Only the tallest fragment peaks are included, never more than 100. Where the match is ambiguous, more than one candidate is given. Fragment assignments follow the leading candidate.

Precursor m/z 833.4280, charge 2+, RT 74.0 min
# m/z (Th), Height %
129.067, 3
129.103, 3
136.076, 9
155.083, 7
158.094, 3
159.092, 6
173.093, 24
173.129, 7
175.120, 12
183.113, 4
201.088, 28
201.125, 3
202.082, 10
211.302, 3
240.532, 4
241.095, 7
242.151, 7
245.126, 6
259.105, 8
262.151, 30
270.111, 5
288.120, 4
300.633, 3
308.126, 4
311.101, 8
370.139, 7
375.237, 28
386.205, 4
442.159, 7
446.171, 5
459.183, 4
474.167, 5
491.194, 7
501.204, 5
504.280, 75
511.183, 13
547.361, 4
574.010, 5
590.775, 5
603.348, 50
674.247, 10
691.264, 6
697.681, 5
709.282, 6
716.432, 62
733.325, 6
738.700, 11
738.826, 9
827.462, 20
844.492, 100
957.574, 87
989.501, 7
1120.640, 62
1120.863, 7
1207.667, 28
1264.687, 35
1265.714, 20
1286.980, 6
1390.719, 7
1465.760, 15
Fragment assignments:
| m/z | ion |
|---|---|
| 175.12 | y1 |
| 262.15 | y2 |
| 375.24 | y3 |
| 504.28 | y4 |
| 603.35 | y5 |
| 716.43 | y6 |
| 844.49 | y7 |
| 957.57 | y8 |
| 1120.64 | y9 |
| 1207.67 | y10 |
| 1264.69 | y11 |
| 1465.76 | y13 |
| 201.09 | b2 |
| 288.12 | b3 |
| 459.18 | b5 |
| 709.28 | b7 |
| 158.09 | y1-17 |
| 245.13 | y2-17 |
| 827.46 | y7-17 |
| 270.11 | b3-18 |
| 442.16 | b5-17 |
| 691.26 | b7-18 |
| 173.09 | a2 |
| 173.13 | int. IS-28 |
| 183.11 | int. IS-18 |
| 201.13 | int. IS |
| 202.08 | int. SN |
| 241.10 | int. SNG-18 |
| 242.15 | int. LQ |
| 259.11 | int. SNG |
| 308.13 | int. GSY |
| 136.08 | immonium Y |
Rank 1: AESNGSYLQLVEISR
Estimated confidence: 99%
Mods: none
Elemental formula: C71H116N20O26
Calculated monoisotopic mass: 1664.8370 Da
Matched intensity: 80%
Bond coverage: 13 of 14
Neutral mass: 1664.841 Da
Termini: one end was not made by the enzyme
Residues whose order the peaks leave open: A1-E2

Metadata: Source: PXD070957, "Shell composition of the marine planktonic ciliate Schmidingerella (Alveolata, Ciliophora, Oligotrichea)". The study identifies the proteins that make up the shell of the tintinnid ciliate Schmidingerella. Shells from a monoclonal culture were digested with different proteases, and the peptides were sequenced de novo by tandem MS and matched to a single-cell transcriptome-derived reference proteome. Digest samples differ only in the protease used, with no biological replication. Recorded for this sample: organism: Schmidingerella; strain: SPMC 176; material: shells; medium: artificial seawater with f/2 medium, fed Heterocapsa triquetra and Isochrysis galbana; extract: proteinase K then trypsin digest. Digestion of the proteins employed trypsin. How were the spectra acquired? On Q Exactive, using HCD.